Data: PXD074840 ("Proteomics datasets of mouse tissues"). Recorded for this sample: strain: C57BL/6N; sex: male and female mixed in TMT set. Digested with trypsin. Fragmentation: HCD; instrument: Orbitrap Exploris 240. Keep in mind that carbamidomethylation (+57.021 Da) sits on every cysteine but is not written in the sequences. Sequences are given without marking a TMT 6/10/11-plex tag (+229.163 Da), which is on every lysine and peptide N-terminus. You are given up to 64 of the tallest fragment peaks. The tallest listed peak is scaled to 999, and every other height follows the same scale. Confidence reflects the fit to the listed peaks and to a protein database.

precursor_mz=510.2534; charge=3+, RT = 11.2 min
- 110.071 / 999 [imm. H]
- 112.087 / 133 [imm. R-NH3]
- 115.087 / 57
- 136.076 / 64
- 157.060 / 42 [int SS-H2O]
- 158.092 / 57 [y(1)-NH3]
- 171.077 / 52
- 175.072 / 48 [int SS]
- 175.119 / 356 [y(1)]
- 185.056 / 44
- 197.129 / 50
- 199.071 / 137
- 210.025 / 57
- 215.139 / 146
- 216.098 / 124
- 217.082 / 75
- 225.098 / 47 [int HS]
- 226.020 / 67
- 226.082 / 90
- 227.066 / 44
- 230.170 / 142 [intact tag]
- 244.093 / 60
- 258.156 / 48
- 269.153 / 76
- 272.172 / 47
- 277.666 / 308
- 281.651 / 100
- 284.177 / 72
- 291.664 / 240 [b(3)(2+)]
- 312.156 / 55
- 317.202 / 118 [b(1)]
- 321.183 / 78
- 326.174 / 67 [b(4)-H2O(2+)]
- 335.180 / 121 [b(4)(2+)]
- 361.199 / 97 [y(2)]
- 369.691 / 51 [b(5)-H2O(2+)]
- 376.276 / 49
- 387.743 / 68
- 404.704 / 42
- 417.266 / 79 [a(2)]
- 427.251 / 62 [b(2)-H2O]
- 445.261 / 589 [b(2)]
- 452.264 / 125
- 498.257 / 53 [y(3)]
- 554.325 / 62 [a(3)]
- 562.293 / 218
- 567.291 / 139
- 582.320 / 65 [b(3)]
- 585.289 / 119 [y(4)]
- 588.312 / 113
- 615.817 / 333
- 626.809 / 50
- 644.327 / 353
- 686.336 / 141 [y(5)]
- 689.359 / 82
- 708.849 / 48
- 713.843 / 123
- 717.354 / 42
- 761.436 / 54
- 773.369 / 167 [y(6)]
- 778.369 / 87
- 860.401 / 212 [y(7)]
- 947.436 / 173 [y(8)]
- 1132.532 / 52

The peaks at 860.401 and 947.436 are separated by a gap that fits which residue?
A gap of 87.035 fits serine (S), residue mass 87.032.

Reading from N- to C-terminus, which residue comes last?
Arginine (R).

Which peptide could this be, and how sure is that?
- SQHSSSTSHWR [0.99]

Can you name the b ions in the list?
b1, b2, b3 and b4.